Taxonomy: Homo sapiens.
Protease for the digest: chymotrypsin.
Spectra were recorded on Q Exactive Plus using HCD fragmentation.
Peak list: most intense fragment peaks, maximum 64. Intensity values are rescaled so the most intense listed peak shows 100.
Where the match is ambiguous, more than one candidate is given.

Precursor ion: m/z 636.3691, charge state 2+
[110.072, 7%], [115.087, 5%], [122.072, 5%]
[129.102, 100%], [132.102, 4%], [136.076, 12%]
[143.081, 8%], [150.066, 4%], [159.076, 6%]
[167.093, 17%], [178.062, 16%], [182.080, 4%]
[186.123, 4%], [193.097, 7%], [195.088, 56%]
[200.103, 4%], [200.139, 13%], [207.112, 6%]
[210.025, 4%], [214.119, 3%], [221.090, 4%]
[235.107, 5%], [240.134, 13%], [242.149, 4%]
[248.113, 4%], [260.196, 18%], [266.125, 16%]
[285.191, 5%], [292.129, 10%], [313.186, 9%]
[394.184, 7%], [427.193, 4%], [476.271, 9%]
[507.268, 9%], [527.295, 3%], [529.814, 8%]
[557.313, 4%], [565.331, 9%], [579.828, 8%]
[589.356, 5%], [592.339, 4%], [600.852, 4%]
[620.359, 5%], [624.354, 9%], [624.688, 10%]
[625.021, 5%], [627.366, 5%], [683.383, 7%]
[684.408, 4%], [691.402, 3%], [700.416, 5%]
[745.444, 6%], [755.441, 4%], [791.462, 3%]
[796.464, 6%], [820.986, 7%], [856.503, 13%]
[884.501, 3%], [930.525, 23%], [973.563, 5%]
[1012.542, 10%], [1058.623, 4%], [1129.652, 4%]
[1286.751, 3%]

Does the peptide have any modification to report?
No, nothing to report.

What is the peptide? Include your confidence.
AAAKGQGVLSEKL
Confidence in the match: confident
Could also be: n/a

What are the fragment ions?
115.087 = a2; 132.102 = y1; 143.081 = b2; 186.123 = a3; 214.119 = b3; 260.196 = y2; 476.271 = y4; 527.295 = b6; 529.814 = y10²⁺; 565.331 = y11²⁺; 589.356 = y5; 592.339 = y12-NH3²⁺; 600.852 = y12²⁺; 627.366 = p-H2O²⁺; 683.383 = b8; 745.444 = y7; 796.464 = b9; 930.525 = y9; 1012.542 = b11; 1058.623 = y10; 1129.652 = y11

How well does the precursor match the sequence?
Calculation gives m/z 636.3695, hence an error of -0.7 ppm.